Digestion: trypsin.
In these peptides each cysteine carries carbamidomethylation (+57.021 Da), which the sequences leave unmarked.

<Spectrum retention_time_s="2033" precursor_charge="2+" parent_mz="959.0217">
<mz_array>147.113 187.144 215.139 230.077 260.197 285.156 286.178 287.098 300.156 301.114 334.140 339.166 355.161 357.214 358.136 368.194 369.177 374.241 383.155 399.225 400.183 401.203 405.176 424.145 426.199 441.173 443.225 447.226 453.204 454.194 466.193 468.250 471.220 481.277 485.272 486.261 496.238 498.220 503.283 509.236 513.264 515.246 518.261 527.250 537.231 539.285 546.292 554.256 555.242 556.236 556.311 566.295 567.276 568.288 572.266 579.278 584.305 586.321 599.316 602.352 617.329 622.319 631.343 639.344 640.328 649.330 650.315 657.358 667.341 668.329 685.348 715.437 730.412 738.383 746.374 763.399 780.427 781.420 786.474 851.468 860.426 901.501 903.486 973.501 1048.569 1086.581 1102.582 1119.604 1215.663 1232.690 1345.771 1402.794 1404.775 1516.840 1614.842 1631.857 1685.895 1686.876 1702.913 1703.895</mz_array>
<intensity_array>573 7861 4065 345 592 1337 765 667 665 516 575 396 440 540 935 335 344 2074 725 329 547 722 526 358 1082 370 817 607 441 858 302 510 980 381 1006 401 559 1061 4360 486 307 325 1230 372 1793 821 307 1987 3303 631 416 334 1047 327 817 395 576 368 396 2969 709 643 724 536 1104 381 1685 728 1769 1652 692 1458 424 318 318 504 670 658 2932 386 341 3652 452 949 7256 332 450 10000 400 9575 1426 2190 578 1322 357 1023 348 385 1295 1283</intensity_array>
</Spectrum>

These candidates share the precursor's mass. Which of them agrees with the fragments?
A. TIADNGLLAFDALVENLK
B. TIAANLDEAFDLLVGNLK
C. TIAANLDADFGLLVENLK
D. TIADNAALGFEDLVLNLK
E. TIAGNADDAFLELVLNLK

A, which is TIADNGLLAFDALVENLK.

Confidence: high
Fragment ions: y1 (147.113) | a2 (187.144) | b2 (215.139) | internal DN (230.077) | y2 (260.197) | internal NGL (285.156) | b3 (286.178) | internal DNG (287.098) | internal IAD (300.156) | internal ADN (301.114) | internal AFD (334.140) | y3-17 (357.214) | internal ADNG (358.136) | y3 (374.241) | internal DALV (399.225) | internal DNGL (400.183) | b4 (401.203) | internal AFDA (405.176) | internal LAFD (447.226) | y4-18 (485.272) | y4-17 (486.261) | b5-17 (498.220) | y4 (503.283) | b5 (515.246) | b6-18 (554.256) | b6-17 (555.242) | b6 (572.266) | y5 (602.352) | a7 (657.358) | b7-18 (667.341) | b7-17 (668.329) | b7 (685.348) | y6 (715.437) | b8-18 (780.427) | y7 (786.474) | b9-18 (851.468) | y8 (901.501) | y9 (1048.569) | y10-17 (1102.582) | y10 (1119.604) | y11-17 (1215.663) | y11 (1232.690) | y12 (1345.771) | y13 (1402.794) | y14 (1516.840) | y15-17 (1614.842) | y15 (1631.857) | y16 (1702.913)